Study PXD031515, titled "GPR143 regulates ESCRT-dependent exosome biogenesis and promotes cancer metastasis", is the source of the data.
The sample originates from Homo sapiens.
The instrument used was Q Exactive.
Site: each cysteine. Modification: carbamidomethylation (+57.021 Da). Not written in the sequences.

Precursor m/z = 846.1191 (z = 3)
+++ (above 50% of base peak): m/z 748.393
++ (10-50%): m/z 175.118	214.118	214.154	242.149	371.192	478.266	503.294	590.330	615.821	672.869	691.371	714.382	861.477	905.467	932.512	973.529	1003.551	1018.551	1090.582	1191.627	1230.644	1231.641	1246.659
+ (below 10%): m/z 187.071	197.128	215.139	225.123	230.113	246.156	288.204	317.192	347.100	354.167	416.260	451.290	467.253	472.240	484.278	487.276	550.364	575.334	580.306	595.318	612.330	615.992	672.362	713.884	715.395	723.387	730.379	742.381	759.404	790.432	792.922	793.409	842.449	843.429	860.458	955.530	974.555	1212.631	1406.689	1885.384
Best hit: no peptide assigned
Precursor neutral mass: 2535.335 Da